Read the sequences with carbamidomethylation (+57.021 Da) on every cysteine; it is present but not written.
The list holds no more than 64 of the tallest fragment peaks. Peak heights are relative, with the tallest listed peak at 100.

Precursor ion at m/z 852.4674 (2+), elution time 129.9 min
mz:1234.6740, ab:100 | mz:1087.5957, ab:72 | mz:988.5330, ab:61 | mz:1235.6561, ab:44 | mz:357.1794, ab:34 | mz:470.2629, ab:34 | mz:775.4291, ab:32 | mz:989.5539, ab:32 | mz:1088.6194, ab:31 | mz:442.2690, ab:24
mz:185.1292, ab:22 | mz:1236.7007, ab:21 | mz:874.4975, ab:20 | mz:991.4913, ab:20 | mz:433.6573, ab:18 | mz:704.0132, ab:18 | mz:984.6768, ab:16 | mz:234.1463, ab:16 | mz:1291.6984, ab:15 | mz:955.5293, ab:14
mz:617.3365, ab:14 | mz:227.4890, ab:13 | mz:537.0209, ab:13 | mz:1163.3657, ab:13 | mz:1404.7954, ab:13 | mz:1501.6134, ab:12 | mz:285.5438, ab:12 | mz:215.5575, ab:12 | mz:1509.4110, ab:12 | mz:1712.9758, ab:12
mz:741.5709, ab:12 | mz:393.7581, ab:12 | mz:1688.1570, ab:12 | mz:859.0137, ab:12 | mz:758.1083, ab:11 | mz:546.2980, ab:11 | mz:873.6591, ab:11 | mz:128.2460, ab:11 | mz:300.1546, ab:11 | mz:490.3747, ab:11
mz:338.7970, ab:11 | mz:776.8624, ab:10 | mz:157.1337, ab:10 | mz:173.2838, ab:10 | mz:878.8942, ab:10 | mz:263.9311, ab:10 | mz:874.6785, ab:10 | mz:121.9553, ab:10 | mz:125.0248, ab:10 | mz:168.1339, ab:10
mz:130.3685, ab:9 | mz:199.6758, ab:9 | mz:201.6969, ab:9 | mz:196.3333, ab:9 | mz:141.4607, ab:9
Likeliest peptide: LADGLFVNVAK(+100.02)ELSK
Probability correct: 98%
PTMs: succinylation on K11
Formula: C77H126N18O25
Theoretical neutral mass: 1702.9142 Da
Matched intensity: 45%
Bonds covered: 9 of 14
Species: Saccharomyces cerevisiae
Neutral mass: 1702.920 Da
Ion assignments: {"y2 +SK": 234.1463, "y6": 775.4291, "y7 +V": 874.4975, "y8 +N": 988.5330, "y9 +V": 1087.5957, "y10 +F": 1234.6740, "y12 +GL": 1404.7954, "b2 +LA": 185.1292, "b3 +D": 300.1546, "b4 +G": 357.1794, "b5 +L": 470.2629, "b6 +F": 617.3365, "a2": 157.1337, "a5": 442.2690}

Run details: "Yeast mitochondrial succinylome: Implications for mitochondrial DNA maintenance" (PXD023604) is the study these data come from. Source organism: Saccharomyces cerevisiae. The sample: material: mitochondria (mitoplasts); genotype: wild type; extract: anti-succinyllysine enrichment. Protein digestion was performed with trypsin. Setup: LTQ Orbitrap Elite, HCD.